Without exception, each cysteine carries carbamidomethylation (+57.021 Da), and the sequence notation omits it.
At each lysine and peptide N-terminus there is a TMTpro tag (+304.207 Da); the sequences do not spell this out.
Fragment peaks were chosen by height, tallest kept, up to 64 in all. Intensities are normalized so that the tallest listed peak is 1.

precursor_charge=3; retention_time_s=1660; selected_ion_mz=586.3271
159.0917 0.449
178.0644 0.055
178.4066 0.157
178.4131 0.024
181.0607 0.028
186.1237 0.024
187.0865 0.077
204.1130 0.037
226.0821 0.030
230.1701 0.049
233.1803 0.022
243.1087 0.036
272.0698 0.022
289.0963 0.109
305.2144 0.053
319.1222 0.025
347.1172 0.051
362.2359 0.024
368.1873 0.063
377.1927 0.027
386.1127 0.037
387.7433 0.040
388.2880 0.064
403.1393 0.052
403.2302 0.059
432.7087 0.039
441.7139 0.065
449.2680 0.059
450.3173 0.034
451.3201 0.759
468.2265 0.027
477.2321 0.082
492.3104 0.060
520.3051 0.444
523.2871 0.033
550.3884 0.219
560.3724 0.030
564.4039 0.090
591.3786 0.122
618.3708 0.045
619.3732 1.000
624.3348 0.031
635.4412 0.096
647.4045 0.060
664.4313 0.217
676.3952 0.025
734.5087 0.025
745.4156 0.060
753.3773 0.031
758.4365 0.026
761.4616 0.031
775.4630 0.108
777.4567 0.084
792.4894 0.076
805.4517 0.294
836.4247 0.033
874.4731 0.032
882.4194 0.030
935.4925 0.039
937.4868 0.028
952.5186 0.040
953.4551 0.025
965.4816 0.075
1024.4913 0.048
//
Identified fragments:
159.0917  immonium W
243.1087  internal-QN
289.0963  internal-CQ
305.2144  intact tag
319.1222  internal-WC-CO
347.1172  internal-WC
362.2359  b1
403.1393  internal-CQN
449.2680  b2
451.3201  y1
492.3104  a3
520.3051  b3
550.3884  y2
591.3786  a4
619.3732  b4
647.4045  y3-NH3
664.4313  y3
775.4630  y4-NH3
777.4567  a5
792.4894  y4
805.4517  b5
935.4925  y5-NH3
937.4868  a6
952.5186  y5
965.4816  b6
Proposed sequence: GSAVWCQNVK (prob. 99%)
PTMs: only the fixed ones; Formula: C65[13C]14H127N17[15N]4O21S; Monoisotopic mass: 1755.9587 Da; Share of listed intensity explained: 72%; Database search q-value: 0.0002; Protein match: Prosaposin (PSAP, P07602); Protein positions: 28-37; Residues the ladder does not order: none

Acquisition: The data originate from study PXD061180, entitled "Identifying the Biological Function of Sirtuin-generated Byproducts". Source organism: Homo sapiens. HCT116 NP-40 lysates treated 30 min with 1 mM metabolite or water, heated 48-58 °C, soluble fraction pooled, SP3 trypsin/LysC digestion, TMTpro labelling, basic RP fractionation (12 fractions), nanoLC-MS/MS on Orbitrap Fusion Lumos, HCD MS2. Experimental condition: strain: HCT116; material: cell lysate; extract: soluble fraction after 48-58 °C heat gradient; multiplexed treatments: water control, O-acetyl-ADP-ribose, ADP-ribose, nicotinamide, NAD, AMP (1 mM each). Digest: trypsin. The instrument in this experiment was Orbitrap Fusion Lumos; ions were fragmented by HCD.